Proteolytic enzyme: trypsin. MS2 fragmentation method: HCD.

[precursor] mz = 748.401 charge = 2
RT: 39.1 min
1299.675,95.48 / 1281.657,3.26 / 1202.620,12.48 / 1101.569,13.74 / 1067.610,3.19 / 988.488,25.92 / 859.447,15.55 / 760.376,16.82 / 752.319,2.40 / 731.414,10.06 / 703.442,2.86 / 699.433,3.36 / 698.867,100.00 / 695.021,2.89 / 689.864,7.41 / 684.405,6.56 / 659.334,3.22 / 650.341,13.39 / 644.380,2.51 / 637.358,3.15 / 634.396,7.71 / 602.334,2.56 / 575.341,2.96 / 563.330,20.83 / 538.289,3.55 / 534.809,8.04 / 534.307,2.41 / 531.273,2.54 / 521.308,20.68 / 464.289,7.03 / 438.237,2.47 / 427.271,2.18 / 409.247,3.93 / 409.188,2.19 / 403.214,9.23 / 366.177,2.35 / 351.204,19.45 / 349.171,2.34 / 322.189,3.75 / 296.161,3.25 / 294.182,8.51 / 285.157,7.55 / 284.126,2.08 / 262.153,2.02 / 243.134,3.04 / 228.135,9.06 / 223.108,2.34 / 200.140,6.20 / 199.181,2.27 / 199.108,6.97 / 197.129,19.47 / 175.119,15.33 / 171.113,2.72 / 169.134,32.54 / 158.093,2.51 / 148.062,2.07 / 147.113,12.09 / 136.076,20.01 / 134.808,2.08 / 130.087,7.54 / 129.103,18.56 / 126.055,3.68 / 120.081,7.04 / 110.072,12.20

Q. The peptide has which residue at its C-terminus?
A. R = arginine.

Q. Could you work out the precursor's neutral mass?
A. With 1.00728 as the proton mass, (m/z − 1.00728) × 2 = 1494.787 Da.

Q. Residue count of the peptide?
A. It contains 13 residues.

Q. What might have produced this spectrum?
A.
  VPPTLEVTQQPMR - 0.99

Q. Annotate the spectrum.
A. 698.867 -> y12^2, 1299.675 -> y11, 169.134 -> a2, 988.488 -> y8, 197.129 -> b2, 760.376 -> y6, 859.447 -> y7, 175.119 -> y1, 1101.569 -> y9, 650.341 -> y11^2, 1202.620 -> y10, 403.214 -> y3, 294.182 -> b3, 689.864 -> y12-18^2, 199.108 -> int PT, 409.247 -> int PPTL, 538.289 -> int PPTLE, 1281.657 -> y11-18, 296.161 -> int PPT, 659.334 -> y5, 637.358 -> b6, 243.134 -> int LE, 171.113 -> int PT-28, 531.273 -> y4, 158.093 -> y1-17

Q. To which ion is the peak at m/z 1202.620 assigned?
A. m/z 1202.620 represents y10, namely the last 10 residues (TLEVTQQPMR), charge 1+.

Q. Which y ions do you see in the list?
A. y1, y3, y4, y5, y6, y7, y8, y9, y10, y11 and y12.